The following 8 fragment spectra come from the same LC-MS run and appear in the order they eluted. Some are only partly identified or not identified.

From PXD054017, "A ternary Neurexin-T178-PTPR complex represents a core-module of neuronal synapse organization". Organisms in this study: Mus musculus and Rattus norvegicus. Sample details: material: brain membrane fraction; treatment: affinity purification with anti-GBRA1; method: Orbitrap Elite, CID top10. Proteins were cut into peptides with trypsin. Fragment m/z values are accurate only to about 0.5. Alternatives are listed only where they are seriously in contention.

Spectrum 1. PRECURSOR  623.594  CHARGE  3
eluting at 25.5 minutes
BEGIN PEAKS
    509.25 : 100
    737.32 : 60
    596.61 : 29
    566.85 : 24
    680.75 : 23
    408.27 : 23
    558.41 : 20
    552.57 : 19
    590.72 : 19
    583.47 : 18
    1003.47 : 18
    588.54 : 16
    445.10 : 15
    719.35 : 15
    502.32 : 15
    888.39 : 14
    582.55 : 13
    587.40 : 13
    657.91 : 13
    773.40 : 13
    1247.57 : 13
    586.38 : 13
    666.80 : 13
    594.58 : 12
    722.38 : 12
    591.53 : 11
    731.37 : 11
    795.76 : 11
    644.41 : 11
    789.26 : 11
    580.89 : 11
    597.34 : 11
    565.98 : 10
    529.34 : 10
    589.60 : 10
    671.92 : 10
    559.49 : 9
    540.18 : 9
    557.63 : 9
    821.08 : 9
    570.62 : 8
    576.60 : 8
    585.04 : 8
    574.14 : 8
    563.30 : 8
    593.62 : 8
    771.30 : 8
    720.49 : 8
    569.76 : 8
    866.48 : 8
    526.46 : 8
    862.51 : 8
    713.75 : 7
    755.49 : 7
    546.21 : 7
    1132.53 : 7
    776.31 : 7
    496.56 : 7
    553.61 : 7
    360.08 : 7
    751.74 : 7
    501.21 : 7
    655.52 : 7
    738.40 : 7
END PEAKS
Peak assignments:
m/z 408.27: y3+ +M(+15.99)NK
m/z 509.25: y4+ +T
m/z 737.32: y6+ +DL
m/z 866.48: y7+ +E
m/z 552.57: y14+++
m/z 529.34: b5+
m/z 644.41: b6+ +D
m/z 773.40: b7+ +E
m/z 888.39: b8+ +D
m/z 1003.47: b9+ +D
m/z 502.32: b9++
m/z 1132.53: b10+ +E
m/z 566.85: b10++
m/z 1247.57: b11+ +D
m/z 680.75: b12++ +L
m/z 731.37: b13++ +T
m/z 671.92: b12-H2O++
m/z 722.38: b13-H2O++
m/z 719.35: y6-H2O+ or y12-H2O++
m/z 738.40: y6+ M+1
Peptide: VDKADDEDDEDLTM(+15.99)NK, probability 99%
Modified residues: oxidation on M14; Termini: one end was not made by the enzyme

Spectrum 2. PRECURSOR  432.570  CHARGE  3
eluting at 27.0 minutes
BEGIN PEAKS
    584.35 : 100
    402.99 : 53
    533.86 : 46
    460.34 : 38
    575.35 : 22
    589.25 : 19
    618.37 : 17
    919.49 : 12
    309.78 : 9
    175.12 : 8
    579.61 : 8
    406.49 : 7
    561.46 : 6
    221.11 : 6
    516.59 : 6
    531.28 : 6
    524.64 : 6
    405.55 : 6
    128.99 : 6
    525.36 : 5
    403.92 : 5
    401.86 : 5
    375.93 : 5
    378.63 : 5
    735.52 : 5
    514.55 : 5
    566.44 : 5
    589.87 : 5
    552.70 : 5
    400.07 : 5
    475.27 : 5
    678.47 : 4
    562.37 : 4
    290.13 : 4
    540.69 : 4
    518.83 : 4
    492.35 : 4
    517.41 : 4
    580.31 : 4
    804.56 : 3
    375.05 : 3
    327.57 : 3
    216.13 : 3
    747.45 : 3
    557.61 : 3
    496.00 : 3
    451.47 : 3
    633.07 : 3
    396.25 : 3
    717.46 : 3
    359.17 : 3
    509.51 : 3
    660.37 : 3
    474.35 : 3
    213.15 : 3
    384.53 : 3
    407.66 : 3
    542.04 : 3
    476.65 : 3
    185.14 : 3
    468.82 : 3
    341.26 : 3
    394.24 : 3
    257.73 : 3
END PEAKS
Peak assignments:
m/z 175.12: y1+ +R
m/z 531.28: y4+ +KID
m/z 618.37: y5+ +S
m/z 309.78: y5++
m/z 717.46: y6+ +V
m/z 804.56: y7+ +S
m/z 402.99: y7++
m/z 919.49: y8+ +N(+0.98)
m/z 460.34: y8++
m/z 533.86: y9++ +F
m/z 584.35: y10++ +T
m/z 492.35: b4+
m/z 678.47: b6+ +SV
m/z 575.35: y10-H2O++
m/z 213.15: b2-NH3+
m/z 475.27: b4-NH3+
m/z 660.37: b6-H2O+
Peptide: KTFN(+0.98)SVSKIDR, probability 99%
Modified residues: deamidation on N4

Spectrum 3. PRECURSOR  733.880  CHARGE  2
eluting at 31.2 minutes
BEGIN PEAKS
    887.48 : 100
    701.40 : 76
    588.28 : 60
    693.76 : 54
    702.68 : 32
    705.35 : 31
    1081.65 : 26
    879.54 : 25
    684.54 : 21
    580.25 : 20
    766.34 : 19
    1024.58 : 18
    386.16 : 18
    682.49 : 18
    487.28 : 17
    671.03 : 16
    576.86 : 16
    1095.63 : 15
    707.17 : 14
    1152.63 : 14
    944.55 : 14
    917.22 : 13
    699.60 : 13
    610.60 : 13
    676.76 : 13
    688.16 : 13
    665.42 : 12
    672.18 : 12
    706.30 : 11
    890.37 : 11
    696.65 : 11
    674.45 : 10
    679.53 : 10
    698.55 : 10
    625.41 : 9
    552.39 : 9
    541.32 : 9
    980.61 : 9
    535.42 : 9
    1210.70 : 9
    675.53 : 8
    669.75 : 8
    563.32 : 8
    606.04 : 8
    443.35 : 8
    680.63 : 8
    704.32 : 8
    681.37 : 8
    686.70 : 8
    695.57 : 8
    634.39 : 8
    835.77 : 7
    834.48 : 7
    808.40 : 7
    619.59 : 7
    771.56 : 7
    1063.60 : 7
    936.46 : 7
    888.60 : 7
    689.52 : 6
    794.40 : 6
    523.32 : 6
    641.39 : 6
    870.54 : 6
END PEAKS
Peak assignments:
m/z 386.16: y3+ +PNR
m/z 487.28: y4+ +T
m/z 588.28: y5+ +T
m/z 701.40: y6+ +I
m/z 887.48: y7+ +W
m/z 1024.58: y8+ +H
m/z 1095.63: y9+ +A
m/z 1210.70: y10+ +D
m/z 606.04: y10++
m/z 641.39: y11++ +A
m/z 443.35: b4+
m/z 580.25: b5+ +H
m/z 766.34: b6+ +W
m/z 879.54: b7+ +I
m/z 980.61: b8+ +T
m/z 1081.65: b9+ +T
m/z 541.32: b9++
m/z 870.54: y7-NH3+
m/z 563.32: b5-NH3+
m/z 1063.60: b9-H2O+
m/z 888.60: y7+ M+1
Peptide: (+57.02)-KADAHWITTPNR, probability 20%; K(+57.02)ADAHWITTPNR, probability 20%; KAD(+57.02)AHWITTPNR, probability 15%; KADAH(+57.02)WITTPNR, probability 5%

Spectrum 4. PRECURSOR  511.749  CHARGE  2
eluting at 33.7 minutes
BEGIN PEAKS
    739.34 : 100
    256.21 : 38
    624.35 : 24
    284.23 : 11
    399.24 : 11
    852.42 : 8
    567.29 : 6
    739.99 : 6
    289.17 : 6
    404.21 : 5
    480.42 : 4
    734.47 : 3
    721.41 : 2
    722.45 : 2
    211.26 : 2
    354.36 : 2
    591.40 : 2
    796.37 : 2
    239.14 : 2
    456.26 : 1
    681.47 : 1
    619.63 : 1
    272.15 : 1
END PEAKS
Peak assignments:
m/z 289.17: y2+ +NR
m/z 404.21: y3+ +D
m/z 567.29: y4+ +Y
m/z 624.35: y5+ +G
m/z 739.34: y6+ +D
m/z 852.42: y7+ +L
m/z 284.23: b2+ +(+57.02)-LL
m/z 399.24: b3+ +D
m/z 456.26: b4+ +G
m/z 734.47: b6+ +YD
m/z 256.21: a2+
Peptide: (+57.02)-LLDGYDNR, probability 85%
Modified residues: carbamidomethylation on the N-terminus

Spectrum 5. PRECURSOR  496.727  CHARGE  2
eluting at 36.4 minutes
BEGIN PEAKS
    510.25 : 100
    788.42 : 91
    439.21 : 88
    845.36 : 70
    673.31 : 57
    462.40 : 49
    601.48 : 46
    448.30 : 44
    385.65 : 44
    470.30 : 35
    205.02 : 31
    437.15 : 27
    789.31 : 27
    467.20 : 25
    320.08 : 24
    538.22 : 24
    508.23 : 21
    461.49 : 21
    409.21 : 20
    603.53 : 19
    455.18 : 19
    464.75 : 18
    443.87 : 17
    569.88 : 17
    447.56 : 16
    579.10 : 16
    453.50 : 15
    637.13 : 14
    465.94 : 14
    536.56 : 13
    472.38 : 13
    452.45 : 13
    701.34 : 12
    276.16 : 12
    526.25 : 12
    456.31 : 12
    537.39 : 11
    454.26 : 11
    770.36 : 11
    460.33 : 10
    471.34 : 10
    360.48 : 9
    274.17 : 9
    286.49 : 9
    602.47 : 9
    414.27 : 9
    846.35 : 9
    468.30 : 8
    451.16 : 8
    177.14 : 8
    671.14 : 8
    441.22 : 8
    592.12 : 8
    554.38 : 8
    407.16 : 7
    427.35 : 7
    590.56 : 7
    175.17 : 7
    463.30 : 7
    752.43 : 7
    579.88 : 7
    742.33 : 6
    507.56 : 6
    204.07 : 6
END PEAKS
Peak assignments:
m/z 175.17: y1+ +R
m/z 276.16: y2+ +T
m/z 439.21: y3+ +Y
m/z 510.25: y4+ +A
m/z 673.31: y5+ +Y
m/z 788.42: y6+ +S(+27.99)
m/z 845.36: y7+ +G
m/z 205.02: b2+ +FG
m/z 320.08: b3+ +S(+27.99)
m/z 554.38: b5+ +YA
m/z 770.36: y6-H2O+
m/z 177.14: a2+
m/z 455.18: a4+
m/z 526.25: a5+
m/z 789.31: y6+ M+1
m/z 846.35: y7+ M+1
Peptide: FGS(+27.99)YAYTR, probability 50%; FGSYAYT(+27.99)R, probability 35%

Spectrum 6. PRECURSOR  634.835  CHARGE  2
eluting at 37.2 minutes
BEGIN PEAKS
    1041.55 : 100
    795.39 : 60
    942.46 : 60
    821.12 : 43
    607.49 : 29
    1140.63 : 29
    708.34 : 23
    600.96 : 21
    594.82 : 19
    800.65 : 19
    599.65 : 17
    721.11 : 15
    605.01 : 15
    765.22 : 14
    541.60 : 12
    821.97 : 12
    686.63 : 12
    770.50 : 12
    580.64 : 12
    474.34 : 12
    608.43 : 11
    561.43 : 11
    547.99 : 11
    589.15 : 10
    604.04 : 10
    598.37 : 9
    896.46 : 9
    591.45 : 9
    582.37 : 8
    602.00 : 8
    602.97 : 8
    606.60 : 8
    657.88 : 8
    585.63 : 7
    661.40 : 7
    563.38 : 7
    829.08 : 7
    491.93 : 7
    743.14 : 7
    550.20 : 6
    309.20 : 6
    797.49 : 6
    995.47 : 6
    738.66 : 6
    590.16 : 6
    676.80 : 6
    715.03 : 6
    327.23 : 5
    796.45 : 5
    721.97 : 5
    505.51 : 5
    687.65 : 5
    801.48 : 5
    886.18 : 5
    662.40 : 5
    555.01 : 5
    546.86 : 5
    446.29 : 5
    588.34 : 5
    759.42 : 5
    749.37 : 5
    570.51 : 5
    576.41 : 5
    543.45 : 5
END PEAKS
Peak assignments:
m/z 550.20: y4+
m/z 708.34: y6+ +TG
m/z 795.39: y7+ +S
m/z 942.46: y8+ +F
m/z 1041.55: y9+ +V
m/z 1140.63: y10+ +V
m/z 327.23: b3+ +KVV
m/z 474.34: b4+ +F
m/z 561.43: b5+ +S
m/z 662.40: b6+ +T
m/z 547.99: b10++
m/z 309.20: b3-H2O+
m/z 543.45: b5-H2O+
m/z 446.29: a4+
m/z 796.45: y7+ M+1
Peptide: KVVFSTGS(+27.99)YPR, probability 80%

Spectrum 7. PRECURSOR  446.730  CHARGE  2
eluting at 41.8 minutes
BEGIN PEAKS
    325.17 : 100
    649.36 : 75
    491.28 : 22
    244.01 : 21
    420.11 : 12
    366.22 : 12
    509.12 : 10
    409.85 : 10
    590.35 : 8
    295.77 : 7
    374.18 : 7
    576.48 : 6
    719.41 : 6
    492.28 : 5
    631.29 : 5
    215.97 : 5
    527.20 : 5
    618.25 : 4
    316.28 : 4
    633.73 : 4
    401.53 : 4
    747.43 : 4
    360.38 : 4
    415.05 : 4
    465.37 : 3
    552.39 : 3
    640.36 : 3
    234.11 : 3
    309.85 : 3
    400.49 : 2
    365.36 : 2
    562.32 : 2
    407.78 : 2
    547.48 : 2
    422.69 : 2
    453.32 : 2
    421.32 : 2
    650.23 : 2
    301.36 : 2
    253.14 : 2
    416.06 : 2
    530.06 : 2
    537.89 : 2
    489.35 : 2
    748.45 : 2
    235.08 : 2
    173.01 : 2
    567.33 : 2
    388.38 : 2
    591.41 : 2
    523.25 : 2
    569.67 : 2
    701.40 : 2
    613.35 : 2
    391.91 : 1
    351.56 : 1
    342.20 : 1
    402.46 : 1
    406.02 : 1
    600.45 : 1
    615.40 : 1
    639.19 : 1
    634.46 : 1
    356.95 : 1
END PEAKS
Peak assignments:
m/z 366.22: y3+ +LPH
m/z 465.37: y4+ +V
m/z 552.39: y5+ +S
m/z 649.36: y6+ +P
m/z 325.17: y6++
m/z 244.01: b3+ +(+27.99)-SGA
m/z 527.20: b6+ +PSV
m/z 640.36: b7+ +L
m/z 631.29: y6-H2O+
m/z 509.12: b6-H2O+
m/z 719.41: b8-H2O+
m/z 650.23: y6+ M+1
Peptide: (+27.99)-SGAPSVLPH, probability 65%; S(+27.99)GAPSVLPH, probability 20%

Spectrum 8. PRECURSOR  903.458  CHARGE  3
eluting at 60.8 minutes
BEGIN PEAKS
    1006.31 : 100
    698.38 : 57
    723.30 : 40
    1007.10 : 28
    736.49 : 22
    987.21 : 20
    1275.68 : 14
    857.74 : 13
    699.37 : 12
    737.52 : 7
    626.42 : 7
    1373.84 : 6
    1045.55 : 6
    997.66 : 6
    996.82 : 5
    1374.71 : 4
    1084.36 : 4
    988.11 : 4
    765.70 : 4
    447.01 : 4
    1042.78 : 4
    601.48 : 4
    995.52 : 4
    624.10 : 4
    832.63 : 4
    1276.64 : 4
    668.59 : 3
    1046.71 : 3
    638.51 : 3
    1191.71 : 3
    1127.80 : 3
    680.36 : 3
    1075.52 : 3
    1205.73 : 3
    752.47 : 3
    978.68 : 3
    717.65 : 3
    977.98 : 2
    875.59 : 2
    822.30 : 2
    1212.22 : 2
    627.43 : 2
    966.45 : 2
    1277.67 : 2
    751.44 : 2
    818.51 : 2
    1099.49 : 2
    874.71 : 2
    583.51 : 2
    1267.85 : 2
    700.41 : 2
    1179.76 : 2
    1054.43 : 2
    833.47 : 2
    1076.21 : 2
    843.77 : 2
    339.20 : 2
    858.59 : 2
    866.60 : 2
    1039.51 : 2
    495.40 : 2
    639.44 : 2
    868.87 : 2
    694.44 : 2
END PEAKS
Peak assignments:
m/z 736.49: y6+
m/z 1045.55: y9+ +PPD
m/z 1373.84: y12+ +PAC(+57.02)
m/z 857.74: y15++ +ALR
m/z 1006.31: y18++ +PAE
m/z 1127.80: y21++ +GAD
m/z 698.38: b8+
m/z 995.52: b11+ +PAE
m/z 668.59: b14++ +ALR
m/z 832.63: b17++ +PAC(+57.02)
m/z 987.21: b20++ +PPD
m/z 680.36: b8-H2O+
m/z 977.98: b20-H2O++
m/z 699.37: b8+ M+1
m/z 737.52: y6+ M+1
m/z 1046.71: y9+ M+1
m/z 1374.71: y12+ M+1
Peptide: (+27.99)-RGGGVGADPAEALRPAC(+57.02)PPDYTLALR, probability 85%
Modified residues: formylation on the N-terminus and carbamidomethylation on C17